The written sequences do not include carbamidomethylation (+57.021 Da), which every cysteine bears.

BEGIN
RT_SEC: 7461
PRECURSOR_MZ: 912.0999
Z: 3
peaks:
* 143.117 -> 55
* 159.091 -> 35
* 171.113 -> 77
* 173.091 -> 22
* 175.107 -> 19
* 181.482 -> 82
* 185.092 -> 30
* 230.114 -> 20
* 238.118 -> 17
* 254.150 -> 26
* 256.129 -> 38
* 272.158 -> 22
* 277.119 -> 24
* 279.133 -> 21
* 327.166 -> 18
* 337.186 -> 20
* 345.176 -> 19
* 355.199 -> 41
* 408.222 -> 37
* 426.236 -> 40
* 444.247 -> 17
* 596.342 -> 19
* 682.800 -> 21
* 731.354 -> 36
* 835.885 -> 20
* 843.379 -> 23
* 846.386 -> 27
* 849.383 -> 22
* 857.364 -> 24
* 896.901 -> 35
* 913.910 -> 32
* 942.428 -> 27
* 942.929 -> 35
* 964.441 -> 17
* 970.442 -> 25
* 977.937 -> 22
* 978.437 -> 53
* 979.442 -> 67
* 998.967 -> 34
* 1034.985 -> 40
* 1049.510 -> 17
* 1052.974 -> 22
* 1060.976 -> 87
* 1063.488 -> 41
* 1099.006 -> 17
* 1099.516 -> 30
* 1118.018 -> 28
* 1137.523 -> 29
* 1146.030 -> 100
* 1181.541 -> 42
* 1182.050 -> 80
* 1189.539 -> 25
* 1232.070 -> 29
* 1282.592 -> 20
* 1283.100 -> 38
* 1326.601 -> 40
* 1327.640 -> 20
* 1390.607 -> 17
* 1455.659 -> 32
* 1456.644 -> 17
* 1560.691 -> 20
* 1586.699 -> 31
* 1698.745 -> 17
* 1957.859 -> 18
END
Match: VATTAGLYGSNLMEHTEIDHWLEF [99%]
Elemental formula: C123H180N30O39S | Explained intensity: 58% | Backbone bonds with an ion: 12 of 23 | Protein match: Bifunctional glutamate/proline--tRNA ligase (EPRS1, P07814) | Location: 61-84 | Cleavage: one end was not made by the enzyme
Identified fragments: 143.12 -> a2, 159.09 -> imm. W, 171.11 -> b2, 173.09 -> int(AT), 230.11 -> int(TAG), 254.15 -> b3-H2O, 272.16 -> b3, 277.12 -> y2-H2O, 345.18 -> int(ATTA), 355.20 -> b4-H2O, 426.24 -> b5-H2O, 444.25 -> b5, 596.34 -> b7-H2O, 731.35 -> y5, 846.39 -> y6, 942.43 -> y15-NH3 2+, 942.93 -> y15-NH3 2+ M+1, 970.44 -> y16-H2O 2+, 979.44 -> y16 2+, 1060.98 -> y17 2+, 1137.52 -> y19-NH3 2+, 1146.03 -> y19 2+, 1181.54 -> y20 2+, 1182.05 -> y20 2+ M+1, 1189.54 -> y9, 1232.07 -> y21 2+, 1282.59 -> y22 2+, 1283.10 -> y22 2+ M+1, 1326.60 -> y10, 1455.66 -> y11, 1586.70 -> y12, 1957.86 -> y16

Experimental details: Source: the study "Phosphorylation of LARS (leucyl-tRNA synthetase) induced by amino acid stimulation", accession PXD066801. Sample: Homo sapiens. HEK293T cells transfected with FLAG-LARS; RIPA lysis, anti-FLAG resin pull-down, SDS-PAGE, in-gel trypsin digestion of LARS band, graphite desalting; label-free LC-MS/MS on Orbitrap Eclipse. Sample details: strain: HEK293T; material: cells; genotype: overexpression of FLAG-tagged LARS; extract: anti-FLAG affinity purification, in-gel digest of LARS band. Protease used: trypsin. MS used: Orbitrap Eclipse.